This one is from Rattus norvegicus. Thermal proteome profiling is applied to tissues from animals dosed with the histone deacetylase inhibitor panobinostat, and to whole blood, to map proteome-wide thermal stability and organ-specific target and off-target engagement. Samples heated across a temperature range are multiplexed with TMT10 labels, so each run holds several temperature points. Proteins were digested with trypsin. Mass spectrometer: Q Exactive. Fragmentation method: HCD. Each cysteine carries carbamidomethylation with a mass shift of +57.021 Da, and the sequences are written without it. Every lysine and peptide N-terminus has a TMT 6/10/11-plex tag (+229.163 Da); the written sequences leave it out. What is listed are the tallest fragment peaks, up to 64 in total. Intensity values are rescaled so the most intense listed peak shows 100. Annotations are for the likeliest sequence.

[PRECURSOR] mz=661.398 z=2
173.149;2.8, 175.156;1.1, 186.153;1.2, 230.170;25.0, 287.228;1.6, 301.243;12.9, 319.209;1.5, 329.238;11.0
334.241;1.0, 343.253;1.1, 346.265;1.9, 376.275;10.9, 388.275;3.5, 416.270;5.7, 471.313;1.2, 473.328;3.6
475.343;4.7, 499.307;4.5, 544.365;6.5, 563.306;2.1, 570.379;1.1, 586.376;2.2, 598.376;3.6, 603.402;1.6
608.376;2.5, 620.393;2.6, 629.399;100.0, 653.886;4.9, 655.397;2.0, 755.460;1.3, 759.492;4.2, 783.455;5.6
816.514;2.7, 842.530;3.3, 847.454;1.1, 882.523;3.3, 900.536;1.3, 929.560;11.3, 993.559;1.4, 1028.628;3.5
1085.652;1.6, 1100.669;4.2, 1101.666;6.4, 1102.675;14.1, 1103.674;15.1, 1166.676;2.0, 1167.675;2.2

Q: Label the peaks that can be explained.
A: [(376.275, "y1+ +K"), (475.343, "y2+ +V"), (603.402, "y3+ +Q"), (759.492, "y5+ +VG"), (993.559, "y7+ +SM[+15.9949]"), (329.238, "b1+ +V"), (416.270, "b2+ +S"), (563.306, "b3+ +M[+15.9949]"), (847.454, "b6+ +VGQ"), (586.376, "y3-NH3+"), (842.530, "y6-CH4SO+"), (929.560, "y7-CH4SO+"), (499.307, "b3-CH4SO+"), (598.376, "b4-CH4SO+"), (655.397, "b5-CH4SO+"), (783.455, "b6-CH4SO+"), (882.523, "b7-CH4SO+"), (301.243, "a1+"), (388.275, "a2+"), (629.399, "p-CH4SO++"), (230.170, "intact tag")]

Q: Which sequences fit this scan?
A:
1. VSM[+15.9949]VGQVK | secure, 99%